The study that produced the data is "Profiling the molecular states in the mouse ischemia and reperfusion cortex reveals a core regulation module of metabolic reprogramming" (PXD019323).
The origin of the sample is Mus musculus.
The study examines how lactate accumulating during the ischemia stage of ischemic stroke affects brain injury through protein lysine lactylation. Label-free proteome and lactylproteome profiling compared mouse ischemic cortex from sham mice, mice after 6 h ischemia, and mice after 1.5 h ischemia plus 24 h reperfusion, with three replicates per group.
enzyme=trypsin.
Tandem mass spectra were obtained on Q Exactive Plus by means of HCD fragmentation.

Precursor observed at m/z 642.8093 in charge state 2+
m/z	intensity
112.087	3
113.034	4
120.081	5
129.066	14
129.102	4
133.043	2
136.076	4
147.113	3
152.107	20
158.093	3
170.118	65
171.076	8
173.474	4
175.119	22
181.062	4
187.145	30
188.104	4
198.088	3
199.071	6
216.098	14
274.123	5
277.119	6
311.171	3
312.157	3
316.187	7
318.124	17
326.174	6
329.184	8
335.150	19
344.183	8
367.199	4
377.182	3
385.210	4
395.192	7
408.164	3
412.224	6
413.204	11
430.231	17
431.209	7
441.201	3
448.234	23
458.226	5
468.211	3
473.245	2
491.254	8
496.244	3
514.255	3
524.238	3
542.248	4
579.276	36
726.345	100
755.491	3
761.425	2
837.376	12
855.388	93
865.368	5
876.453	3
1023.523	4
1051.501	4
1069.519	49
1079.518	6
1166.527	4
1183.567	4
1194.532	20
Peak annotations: 175.119 y1 +R, 335.150 y2 +C[Carbamidomethyl], 448.234 y3 +L, 579.276 y4 +M, 726.345 y5 +F, 855.388 y6 +E, 1069.519 y7 +K[hydroxyisobutyryl], 1183.567 y8 +N, 216.098 b2 +TN, 430.231 b3 +K[hydroxyisobutyryl], 837.376 b6 +EFM, 158.093 y1-NH3, 318.124 y2-NH3, 431.209 y3-NH3, 1051.501 y7-H2O, 1166.527 y8-NH3, 198.088 b2-H2O, 199.071 b2-NH3, 412.224 b3-H2O, 413.204 b3-NH3, 542.248 b4-NH3, 188.104 a2, 274.123 internal LC[Carbamidomethyl], 277.119 internal EF, 316.187 internal K[hydroxyisobutyryl]E-CO, 326.174 internal K[hydroxyisobutyryl]E-H2O, 329.184 internal NK[hydroxyisobutyryl], 344.183 internal K[hydroxyisobutyryl]E, 458.226 internal NK[hydroxyisobutyryl]E, 491.254 internal K[hydroxyisobutyryl]EF, 112.087 R-NH3 immonium, 120.081 F immonium, 133.043 C(cam) immonium
Possible identities:
#1 TNK[hydroxyisobutyryl]EFMLC[Carbamidomethyl]R, probability 90%
PTMs: hydroxyisobutyrylation on K3 and carbamidomethylation on C8
Calculated monoisotopic mass: 1283.6002 Da
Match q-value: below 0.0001
Protein match: NADH dehydrogenase [ubiquinone] 1 alpha subcomplex subunit 8 (Ndufa8, Q9DCJ5)
Taxon: Mus musculus
Residues the ladder does not order: none